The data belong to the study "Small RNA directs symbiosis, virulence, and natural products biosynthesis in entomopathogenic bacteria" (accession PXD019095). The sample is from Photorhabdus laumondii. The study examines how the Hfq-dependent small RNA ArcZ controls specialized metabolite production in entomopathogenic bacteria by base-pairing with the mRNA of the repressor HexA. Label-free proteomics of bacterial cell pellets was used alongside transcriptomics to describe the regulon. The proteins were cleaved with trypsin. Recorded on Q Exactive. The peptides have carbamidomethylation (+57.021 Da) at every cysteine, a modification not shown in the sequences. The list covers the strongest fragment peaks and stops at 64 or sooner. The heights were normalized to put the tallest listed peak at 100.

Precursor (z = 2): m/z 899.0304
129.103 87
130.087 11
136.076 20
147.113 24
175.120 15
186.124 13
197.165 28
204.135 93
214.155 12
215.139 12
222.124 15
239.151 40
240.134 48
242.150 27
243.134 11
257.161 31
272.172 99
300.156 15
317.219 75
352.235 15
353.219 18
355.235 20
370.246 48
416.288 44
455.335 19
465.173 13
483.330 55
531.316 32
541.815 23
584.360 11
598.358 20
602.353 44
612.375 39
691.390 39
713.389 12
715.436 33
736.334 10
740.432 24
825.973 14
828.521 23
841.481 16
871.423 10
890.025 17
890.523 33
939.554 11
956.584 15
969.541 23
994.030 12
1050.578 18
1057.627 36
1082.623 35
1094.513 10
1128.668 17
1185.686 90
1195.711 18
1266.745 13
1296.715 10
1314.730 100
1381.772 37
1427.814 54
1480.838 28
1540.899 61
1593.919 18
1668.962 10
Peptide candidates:
1) KQLIEGATQLLADVLGK, secure
Error: +3.1 ppm
Share of listed intensity explained: 86%
Cleavages seen: 16 of 16
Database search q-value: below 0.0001
Taxon: Photorhabdus laumondii
Fragment ions: y1-H2O 129.103; y1-NH3 130.087; y1 147.113; y2-H2O 186.124; y2 204.135; int. QL-CO 214.155; int. IE-CO 215.139; b2-H2O 239.151; b2-NH3 240.134; int. QL 242.150; int. IE 243.134; b2 257.161; int. IEG 300.156; y3 317.219; b3-H2O 352.235; b3-NH3 353.219; int. QLI 355.235; b3 370.246; y4 416.288; a4 455.335; b4 483.330; y5 531.316; b10^2+ 541.815; b11^2+ 598.358; y6 602.353; b5 612.375; b13^2+ 691.390; y7 715.436; b7 740.432; b16^2+ 825.973; y8 828.521; b8 841.481; prec-H2O^2+ 890.025; prec-NH3^2+ 890.523; y9-NH3 939.554; y9 956.584; b9 969.541; y10 1057.627; b10 1082.623; y11 1128.668; y12 1185.686; b11 1195.711; b12 1266.745; y13-H2O 1296.715; y13 1314.730; b13 1381.772; y14 1427.814; b14 1480.838; y15 1540.899; b15 1593.919; y16 1668.962